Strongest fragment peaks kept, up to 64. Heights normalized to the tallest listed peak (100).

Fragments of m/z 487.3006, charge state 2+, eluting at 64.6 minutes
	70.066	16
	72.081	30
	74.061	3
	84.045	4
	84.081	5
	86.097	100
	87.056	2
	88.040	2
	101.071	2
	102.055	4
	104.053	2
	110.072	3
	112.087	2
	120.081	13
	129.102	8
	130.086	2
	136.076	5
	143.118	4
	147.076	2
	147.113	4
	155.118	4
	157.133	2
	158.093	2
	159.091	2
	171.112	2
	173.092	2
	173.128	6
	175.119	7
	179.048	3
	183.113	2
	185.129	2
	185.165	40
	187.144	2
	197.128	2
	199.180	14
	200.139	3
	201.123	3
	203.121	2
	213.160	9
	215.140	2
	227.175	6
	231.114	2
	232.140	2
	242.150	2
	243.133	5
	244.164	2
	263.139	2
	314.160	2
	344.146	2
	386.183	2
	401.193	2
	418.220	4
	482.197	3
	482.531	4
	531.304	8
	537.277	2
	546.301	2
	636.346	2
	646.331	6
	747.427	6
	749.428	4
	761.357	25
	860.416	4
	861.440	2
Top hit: LLAELSSLK - likely
Measured neutral mass: 972.587 Da
Interpreted peaks:
84.045: immonium E-H2O
84.081: immonium K-NH3
86.097: immonium L/I
102.055: immonium E
129.102: y1-H2O
130.086: y1-NH3
147.113: y1
199.180: a2
227.175: b2
747.427: y7

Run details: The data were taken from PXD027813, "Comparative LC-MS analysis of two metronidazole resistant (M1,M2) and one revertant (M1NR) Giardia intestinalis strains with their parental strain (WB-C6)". In terms of species, the sample is from Giardia lamblia ATCC 50803. The sample: material: trophozoite cells; medium: TYI-S-33; strain: WB-C6; genotype: parental, metronidazole sensitive. For digestion, trypsin was used. Peptides were fragmented with HCD and the spectra were recorded on Q Exactive Plus.